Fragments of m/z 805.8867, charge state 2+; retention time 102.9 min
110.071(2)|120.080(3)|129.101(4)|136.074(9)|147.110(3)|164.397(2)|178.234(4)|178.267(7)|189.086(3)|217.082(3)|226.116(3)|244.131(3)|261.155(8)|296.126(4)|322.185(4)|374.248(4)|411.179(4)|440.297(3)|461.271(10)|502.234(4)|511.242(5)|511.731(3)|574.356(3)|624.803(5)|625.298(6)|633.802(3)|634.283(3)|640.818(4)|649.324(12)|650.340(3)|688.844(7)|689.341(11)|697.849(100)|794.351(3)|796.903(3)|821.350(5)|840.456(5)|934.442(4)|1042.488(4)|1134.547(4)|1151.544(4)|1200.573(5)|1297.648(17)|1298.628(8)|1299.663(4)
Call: DTPPGTSDEHISINK (secure)
Chemical formula: C67H107N19O27 | Backbone bonds with an ion: 8 of 14 | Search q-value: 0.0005 | Specificity: one end was not made by the enzyme | Order taken from the database: D1-T2, G5-D8, E9-H10, S12-I13
Assigned peaks: imm. H 110.071 | y1-H2O 129.101 | y1 147.110 | a2 189.086 | b2 217.082 | y2-NH3 244.131 | y2 261.155 | b3-H2O 296.126 | y4 461.271 | y5 574.356 | y12^2 649.324 | y13-H2O^2 688.844 | y13-NH3^2 689.341 | y13^2 697.849 | y7 840.456 | y11 1200.573 | y12 1297.648

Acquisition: Recorded for this sample: organism: Saccharomyces cerevisiae. Digestion protease: trypsin. Fragmentation: HCD.